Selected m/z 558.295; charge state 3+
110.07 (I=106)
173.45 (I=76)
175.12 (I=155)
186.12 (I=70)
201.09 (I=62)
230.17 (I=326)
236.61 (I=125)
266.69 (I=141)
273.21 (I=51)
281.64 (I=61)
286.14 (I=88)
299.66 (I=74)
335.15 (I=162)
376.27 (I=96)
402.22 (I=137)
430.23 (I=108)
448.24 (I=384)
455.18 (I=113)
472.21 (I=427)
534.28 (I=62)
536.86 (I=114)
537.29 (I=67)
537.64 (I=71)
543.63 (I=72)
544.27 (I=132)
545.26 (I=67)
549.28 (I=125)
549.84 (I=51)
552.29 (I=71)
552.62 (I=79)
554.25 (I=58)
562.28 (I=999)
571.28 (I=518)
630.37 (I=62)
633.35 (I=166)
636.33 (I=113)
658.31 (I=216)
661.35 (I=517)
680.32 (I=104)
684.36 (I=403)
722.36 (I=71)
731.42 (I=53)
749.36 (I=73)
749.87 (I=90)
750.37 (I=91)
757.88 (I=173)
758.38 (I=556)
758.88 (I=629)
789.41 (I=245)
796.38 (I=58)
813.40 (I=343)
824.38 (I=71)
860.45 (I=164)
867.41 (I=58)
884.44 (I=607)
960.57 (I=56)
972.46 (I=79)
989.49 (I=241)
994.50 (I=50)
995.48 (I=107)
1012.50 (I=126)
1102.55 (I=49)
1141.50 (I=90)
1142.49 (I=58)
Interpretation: (tmt)-GDFMSGTTDRK(tmt)
Match confidence: 90%
Other candidates: n/a
Mods: a TMT 6/10/11-plex tag on the N-terminus and a TMT 6/10/11-plex tag on K11
Elemental formula: C65[13C]8H119N17[15N]2O23S
Calculated mass: 1671.8656 Da
Matched intensity: 14%
Order taken from the database: G1-D2, S5-G6, T7-D9
Assigned peaks: 230.17 [whole tag]; 266.69 [y2²⁺]; 376.27 [y1]; 402.22 [b2]; 549.28 [b3]; 552.29 [precursor-H2O³⁺]; 552.62 [precursor-NH3³⁺]; 630.37 [y3-NH3]; 636.33 [y9²⁺]; 680.32 [b4]; 731.42 [y4-NH3]; 796.38 [a6]; 824.38 [b6]; 1141.50 [b9]

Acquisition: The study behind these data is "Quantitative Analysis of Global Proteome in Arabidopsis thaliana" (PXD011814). In terms of species, the sample is from Arabidopsis thaliana. Sample details: material: seedling. Proteins were cut into peptides with trypsin. The mass spectrometer used was Q Exactive, with HCD as the fragmentation method.